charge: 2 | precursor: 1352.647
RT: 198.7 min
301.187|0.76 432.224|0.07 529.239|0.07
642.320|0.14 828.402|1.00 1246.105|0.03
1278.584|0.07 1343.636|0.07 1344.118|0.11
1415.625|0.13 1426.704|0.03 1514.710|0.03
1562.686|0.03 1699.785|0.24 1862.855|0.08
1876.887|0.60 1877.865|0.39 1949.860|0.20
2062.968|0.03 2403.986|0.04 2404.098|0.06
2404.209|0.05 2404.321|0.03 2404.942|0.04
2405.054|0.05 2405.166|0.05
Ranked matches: {"VDWQLLSYGGAVHSFTDPNANMPGK": "90%"}
Formula: C121H178N32O37S; Monoisotopic mass: 2703.2751 Da; Matched intensity: 84%; Protein's organism: Pseudomonas putida; Measured neutral mass: 2703.279 Da; Stretches of unproven order: V1-Q4, G9-A11, S14-D17, P18-N21, P23-K25
Marked peaks: 301.19 is y3; 432.22 is y4; 529.24 is b4; 642.32 is b5; 828.40 is y8; 1278.58 is y12; 1343.64 is p-18^2; 1344.12 is p-17^2; 1415.63 is y13; 1426.70 is b13; 1514.71 is y14; 1699.79 is y17; 1862.86 is y18; 1876.89 is b17; 1949.86 is y19; 2062.97 is y20; 2404.10 is b22

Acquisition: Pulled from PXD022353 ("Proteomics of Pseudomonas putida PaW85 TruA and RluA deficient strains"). The biological material was derived from Pseudomonas putida KT2440. Sample conditions: strain: PaW85 (KT2440 isogenic); material: whole cells; genotype: wild type; medium: M9 glucose + casamino acids; time: mid-log phase. The proteins had been digested by trypsin. The instrument in this experiment was LTQ Orbitrap XL.